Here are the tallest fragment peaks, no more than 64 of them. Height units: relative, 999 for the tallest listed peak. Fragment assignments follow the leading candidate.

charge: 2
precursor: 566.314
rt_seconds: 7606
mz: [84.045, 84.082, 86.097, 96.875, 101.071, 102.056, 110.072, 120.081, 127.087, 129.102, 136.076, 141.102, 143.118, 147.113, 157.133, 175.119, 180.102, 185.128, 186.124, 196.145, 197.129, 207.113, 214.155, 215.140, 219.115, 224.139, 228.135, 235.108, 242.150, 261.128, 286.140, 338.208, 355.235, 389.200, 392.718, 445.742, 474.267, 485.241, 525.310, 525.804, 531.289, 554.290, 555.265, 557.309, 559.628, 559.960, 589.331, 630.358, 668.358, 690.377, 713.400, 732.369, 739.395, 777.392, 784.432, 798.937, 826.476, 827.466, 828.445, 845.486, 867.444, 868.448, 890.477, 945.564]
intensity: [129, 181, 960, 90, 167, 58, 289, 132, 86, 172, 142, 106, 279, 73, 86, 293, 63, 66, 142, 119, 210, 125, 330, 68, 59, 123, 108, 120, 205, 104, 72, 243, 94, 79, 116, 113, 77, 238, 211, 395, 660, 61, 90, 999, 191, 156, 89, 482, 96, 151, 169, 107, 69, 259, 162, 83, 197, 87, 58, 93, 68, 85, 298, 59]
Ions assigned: 175.119 -> y1 +R | 474.267 -> y4 +GIE | 531.289 -> y5 +G | 630.358 -> y6 +V | 777.392 -> y7 +M[Oxidation] | 389.200 -> y7++ | 890.477 -> y8 +L | 445.742 -> y8++ | 242.150 -> b2 +QL | 355.235 -> b3 +L | 826.476 -> y8-CH4SO | 224.139 -> b2-H2O | 338.208 -> b3-NH3 | 485.241 -> b4-NH3 | 101.071 -> a1 | 214.155 -> a2 | 557.309 -> precursor-H2O++ | 228.135 -> internal GGI | 261.128 -> internal LM[Oxidation] | 84.045 -> imm E-H2O | 86.097 -> imm L/I | 102.056 -> imm E
Best candidate: QLLM[Oxidation]VGGIER
Probability: 99%
Modified residues: oxidation on M4
Calculated mass: 1130.6118 Da
Matched intensity: 54%
Bonds covered: 6 of 9
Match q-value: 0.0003
Precursor neutral mass: 1130.613 Da

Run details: The digesting enzyme was trypsin. Fragmentation was carried out by HCD, with Q Exactive as the instrument.